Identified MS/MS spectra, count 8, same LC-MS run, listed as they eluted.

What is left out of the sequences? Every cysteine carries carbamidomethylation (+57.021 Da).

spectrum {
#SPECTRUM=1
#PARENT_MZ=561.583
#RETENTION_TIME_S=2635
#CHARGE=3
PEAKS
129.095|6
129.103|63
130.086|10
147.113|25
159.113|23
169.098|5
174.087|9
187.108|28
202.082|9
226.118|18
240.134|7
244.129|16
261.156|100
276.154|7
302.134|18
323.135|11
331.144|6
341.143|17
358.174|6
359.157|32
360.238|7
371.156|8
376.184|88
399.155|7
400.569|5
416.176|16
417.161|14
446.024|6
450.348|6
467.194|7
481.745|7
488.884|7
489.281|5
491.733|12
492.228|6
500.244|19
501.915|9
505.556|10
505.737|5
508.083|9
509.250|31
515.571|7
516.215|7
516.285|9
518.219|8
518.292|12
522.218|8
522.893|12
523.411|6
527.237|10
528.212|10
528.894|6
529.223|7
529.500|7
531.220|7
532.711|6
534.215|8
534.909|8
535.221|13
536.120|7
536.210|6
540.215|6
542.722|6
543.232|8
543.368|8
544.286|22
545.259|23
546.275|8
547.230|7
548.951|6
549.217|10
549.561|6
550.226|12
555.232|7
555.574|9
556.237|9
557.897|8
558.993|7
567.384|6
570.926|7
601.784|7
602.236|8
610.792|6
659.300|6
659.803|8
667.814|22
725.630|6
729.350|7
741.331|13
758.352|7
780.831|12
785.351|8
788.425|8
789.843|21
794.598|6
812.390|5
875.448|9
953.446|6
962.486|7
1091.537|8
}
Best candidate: NSM(ox)NEESSGNVNKEK 90%
Mods: oxidation on M3
Peak annotations: 147.11 = y1, 276.15 = y2, 518.29 = y4, 788.43 = y7, 875.45 = y8, 962.49 = y9, 481.75 = y9^2, 1091.54 = y10, 546.28 = y10^2, 610.79 = y11^2, 667.81 = y12^2, 741.33 = y13^2, 202.08 = b2, 129.10 = y1-H2O, 130.09 = y1-NH3, 601.78 = y11-H2O^2, 659.30 = y12-NH3^2, 174.09 = a2, 555.57 = precursor-H2O^3, 659.80 = y12-NH3^2 M+1

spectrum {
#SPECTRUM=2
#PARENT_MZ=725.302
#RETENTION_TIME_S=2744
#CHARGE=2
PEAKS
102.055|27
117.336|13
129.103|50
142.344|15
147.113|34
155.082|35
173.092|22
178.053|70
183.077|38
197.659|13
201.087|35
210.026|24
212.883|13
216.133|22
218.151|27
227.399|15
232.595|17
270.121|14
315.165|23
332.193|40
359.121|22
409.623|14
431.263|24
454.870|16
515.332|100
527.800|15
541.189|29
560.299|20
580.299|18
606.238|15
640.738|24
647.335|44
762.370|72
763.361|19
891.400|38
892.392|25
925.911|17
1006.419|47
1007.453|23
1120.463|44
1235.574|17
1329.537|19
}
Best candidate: EAENDEDSEVNAK 99%
Mods: none
Peak annotations: 147.11 = y1, 218.15 = y2, 332.19 = y3, 431.26 = y4, 560.30 = y5, 647.34 = y6, 762.37 = y7, 891.40 = y8, 1006.42 = y9, 1120.46 = y10, 201.09 = b2, 129.10 = y1-H2O, 315.17 = y3-NH3, 183.08 = b2-H2O, 541.19 = b5-H2O, 102.06 = a1, 173.09 = a2, 359.12 = internal-END

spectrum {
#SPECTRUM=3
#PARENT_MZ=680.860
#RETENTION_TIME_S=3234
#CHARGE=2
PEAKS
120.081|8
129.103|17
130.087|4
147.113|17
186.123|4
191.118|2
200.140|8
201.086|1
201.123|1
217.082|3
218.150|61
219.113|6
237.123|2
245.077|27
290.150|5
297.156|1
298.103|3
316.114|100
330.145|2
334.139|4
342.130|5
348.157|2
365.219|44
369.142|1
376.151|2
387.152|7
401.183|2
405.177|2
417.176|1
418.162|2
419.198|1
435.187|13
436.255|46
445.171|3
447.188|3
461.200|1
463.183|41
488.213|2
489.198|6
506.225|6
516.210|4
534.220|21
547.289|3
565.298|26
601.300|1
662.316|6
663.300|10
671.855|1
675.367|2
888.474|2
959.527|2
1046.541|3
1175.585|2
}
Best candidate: GKESANVAQESLK 90%
Mods: none
Peak annotations: 147.11 = y1, 675.37 = y6, 888.47 = y8, 959.53 = y9, 1046.54 = y10, 1175.59 = y11, 186.12 = b2, 129.10 = y1-H2O, 130.09 = y1-NH3, 297.16 = b3-H2O, 671.86 = precursor-H2O^2

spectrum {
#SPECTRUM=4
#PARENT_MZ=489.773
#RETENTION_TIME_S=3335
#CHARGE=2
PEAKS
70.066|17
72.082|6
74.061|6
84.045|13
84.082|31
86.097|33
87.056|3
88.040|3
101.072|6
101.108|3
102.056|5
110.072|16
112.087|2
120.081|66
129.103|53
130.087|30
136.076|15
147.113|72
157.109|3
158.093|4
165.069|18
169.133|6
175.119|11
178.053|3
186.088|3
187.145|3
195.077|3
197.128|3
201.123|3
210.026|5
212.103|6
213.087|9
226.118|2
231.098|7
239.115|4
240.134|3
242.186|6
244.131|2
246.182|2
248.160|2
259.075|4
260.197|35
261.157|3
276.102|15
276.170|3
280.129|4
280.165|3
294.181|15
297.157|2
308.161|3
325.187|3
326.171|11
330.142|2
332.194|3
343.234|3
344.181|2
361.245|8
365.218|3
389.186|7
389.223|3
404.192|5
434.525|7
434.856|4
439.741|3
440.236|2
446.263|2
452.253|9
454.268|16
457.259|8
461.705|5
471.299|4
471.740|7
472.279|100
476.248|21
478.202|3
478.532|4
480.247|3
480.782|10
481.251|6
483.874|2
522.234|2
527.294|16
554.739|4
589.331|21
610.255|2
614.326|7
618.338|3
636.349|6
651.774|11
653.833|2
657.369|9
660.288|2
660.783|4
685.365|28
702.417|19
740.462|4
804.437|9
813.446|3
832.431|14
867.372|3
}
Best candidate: RVVGDSAFK 95%
Mods: none
Peak annotations: 147.11 = y1, 294.18 = y2, 365.22 = y3, 452.25 = y4, 527.29 = b5, 614.33 = b6, 685.37 = b7, 832.43 = b8, 129.10 = y1-H2O, 130.09 = y1-NH3, 276.17 = y2-H2O, 657.37 = a7, 804.44 = a8, 72.08 = Imm-V, 84.08 = Imm-K-NH3, 88.04 = Imm-D, 101.11 = Imm-K, 112.09 = Imm-R-NH3, 120.08 = Imm-F
Apparently also in the isolation window: M(ox)QLLSGGQK (2+), giving 276.10 = b2, 332.19 = y3, 389.19 = b3, 476.25 = y5, 589.33 = y6, 702.42 = y7

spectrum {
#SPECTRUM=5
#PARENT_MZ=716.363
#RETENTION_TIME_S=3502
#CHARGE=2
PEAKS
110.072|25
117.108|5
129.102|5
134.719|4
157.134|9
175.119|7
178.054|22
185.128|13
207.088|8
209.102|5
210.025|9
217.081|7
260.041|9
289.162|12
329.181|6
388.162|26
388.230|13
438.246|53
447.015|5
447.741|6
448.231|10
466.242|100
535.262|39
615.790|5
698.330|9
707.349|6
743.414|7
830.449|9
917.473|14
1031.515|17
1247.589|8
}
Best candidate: LASENSSQNIVNR 99%
Mods: none
Peak annotations: 175.12 = y1, 289.16 = y2, 388.23 = y3, 743.41 = y6, 830.45 = y7, 917.47 = y8, 1031.52 = y9, 1247.59 = y11, 185.13 = b2, 615.79 = y11-NH3^2, 157.13 = a2, 707.35 = precursor-H2O^2

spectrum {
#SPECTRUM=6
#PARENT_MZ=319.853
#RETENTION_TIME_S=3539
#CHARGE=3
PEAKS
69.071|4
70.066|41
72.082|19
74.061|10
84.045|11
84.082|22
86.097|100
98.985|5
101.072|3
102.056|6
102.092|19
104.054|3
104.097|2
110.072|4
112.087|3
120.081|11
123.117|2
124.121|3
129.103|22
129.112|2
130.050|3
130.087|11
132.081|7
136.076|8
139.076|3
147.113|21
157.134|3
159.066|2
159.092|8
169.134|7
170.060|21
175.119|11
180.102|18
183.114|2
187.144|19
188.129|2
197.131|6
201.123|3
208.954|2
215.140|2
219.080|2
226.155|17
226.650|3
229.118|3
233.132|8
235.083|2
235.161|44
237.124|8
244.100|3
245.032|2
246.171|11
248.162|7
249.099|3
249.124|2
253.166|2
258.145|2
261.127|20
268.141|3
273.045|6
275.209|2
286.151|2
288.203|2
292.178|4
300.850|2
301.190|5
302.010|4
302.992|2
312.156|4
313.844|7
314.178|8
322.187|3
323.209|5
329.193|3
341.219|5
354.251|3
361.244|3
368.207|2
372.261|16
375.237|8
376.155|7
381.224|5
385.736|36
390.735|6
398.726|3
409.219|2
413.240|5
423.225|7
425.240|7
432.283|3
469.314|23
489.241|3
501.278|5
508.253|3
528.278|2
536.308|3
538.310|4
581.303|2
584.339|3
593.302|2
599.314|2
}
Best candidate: IM(ox)IDPPKK 99%
Mods: oxidation on M2
Peak annotations: 147.11 = y1, 74.06 = y1^2, 275.21 = y2, 372.26 = y3, 469.31 = y4, 235.16 = y4^2, 584.34 = y5, 261.13 = b2, 489.24 = b4, 129.10 = y1-H2O, 130.09 = y1-NH3, 354.25 = y3-H2O, 226.65 = y4-NH3^2, 197.13 = b2-CH4SO, 425.24 = b4-CH4SO, 233.13 = a2, 314.18 = precursor-NH3^3, 323.21 = internal-PPK, 376.16 = internal-M(ox)ID, 423.23 = internal-IDPP, 70.07 = Imm-P, 84.08 = Imm-K-NH3, 86.10 = Imm-L/I, 104.05 = Imm-M

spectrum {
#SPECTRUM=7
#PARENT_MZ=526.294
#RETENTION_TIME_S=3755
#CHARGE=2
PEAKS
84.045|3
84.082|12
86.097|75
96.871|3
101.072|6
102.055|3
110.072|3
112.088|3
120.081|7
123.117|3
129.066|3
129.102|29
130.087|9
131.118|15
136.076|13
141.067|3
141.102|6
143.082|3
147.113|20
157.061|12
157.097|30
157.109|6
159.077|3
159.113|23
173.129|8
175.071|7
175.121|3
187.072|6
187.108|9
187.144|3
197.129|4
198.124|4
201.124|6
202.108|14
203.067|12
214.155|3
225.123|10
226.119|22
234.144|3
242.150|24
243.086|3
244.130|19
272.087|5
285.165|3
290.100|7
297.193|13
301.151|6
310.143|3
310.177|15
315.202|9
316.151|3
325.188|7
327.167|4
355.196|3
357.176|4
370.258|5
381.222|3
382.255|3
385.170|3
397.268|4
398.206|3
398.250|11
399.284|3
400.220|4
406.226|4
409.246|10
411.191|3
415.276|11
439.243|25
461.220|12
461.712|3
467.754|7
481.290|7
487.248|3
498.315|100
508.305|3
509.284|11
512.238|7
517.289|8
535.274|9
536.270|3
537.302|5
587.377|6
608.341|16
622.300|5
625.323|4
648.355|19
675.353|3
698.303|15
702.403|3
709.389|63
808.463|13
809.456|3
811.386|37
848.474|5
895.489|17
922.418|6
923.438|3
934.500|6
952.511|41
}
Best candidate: VGSVTAQVYK 99%
Mods: none
Peak annotations: 147.11 = y1, 310.18 = y2, 409.25 = y3, 537.30 = y4, 608.34 = y5, 709.39 = y6, 355.20 = y6^2, 808.46 = y7, 895.49 = y8, 952.51 = y9, 157.10 = b2, 244.13 = b3, 130.09 = y1-NH3, 439.24 = y8-H2O^2, 934.50 = y9-H2O, 467.75 = y9-H2O^2, 226.12 = b3-H2O, 325.19 = b4-H2O, 129.10 = a2, 517.29 = precursor-H2O^2, 301.15 = internal-TAQ, 400.22 = internal-VTAQ, 84.05 = Imm-Q-NH3, 84.08 = Imm-K-NH3, 101.07 = Imm-Q, 136.08 = Imm-Y

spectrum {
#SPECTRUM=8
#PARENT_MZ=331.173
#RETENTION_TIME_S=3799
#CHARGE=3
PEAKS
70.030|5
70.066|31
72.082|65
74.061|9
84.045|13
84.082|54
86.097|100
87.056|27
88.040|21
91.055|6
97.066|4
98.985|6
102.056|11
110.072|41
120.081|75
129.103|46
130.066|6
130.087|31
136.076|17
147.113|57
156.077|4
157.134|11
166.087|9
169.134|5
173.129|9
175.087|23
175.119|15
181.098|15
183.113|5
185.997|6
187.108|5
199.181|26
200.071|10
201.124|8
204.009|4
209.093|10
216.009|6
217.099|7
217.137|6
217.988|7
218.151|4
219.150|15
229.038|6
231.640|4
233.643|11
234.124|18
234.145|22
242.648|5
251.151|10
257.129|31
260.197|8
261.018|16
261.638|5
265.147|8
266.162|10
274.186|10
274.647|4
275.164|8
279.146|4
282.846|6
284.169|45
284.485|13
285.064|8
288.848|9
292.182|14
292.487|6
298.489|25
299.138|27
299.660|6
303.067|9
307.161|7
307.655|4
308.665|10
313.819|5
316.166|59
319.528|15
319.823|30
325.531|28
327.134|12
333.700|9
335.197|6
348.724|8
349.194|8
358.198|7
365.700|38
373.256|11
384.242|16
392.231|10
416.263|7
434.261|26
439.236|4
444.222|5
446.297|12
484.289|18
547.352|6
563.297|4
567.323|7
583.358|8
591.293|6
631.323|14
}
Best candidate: NFVM(ox)SIHK 99%
Mods: oxidation on M4
Peak annotations: 147.11 = y1, 74.06 = y1^2, 284.17 = y2, 484.29 = y4, 242.65 = y4^2, 631.32 = y5, 316.17 = y5^2, 365.70 = y6^2, 439.24 = y7^2, 129.10 = y1-H2O, 130.09 = y1-NH3, 266.16 = y2-H2O, 233.64 = y4-H2O^2, 567.32 = y5-CH4SO, 307.16 = y5-H2O^2, 307.66 = y5-NH3^2, 333.70 = y6-CH4SO^2, 444.22 = b4-CH4SO, 87.06 = a1, 234.12 = a2, 72.08 = Imm-V, 84.08 = Imm-K-NH3, 86.10 = Imm-L/I, 110.07 = Imm-H, 120.08 = Imm-F

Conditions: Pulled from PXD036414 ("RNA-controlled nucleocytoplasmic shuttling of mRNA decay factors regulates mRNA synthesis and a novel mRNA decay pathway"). Species sampled: Saccharomyces cerevisiae. The study asks how nucleocytoplasmic shuttling of the yeast mRNA decay factor Xrn1, imported by the karyopherin Kap120 through two nuclear localization sequences, controls mRNA synthesis and decay. Proteomics runs profile the interactome of FLAG-tagged Xrn1 purified from yeast. Experimental condition: treatment: anti-FLAG pull-down (bait Xrn1-FLAG); extract: SDS-PAGE in-gel tryptic digest. Proteolytic enzyme: trypsin. MS/MS on Q Exactive, fragmentation by HCD.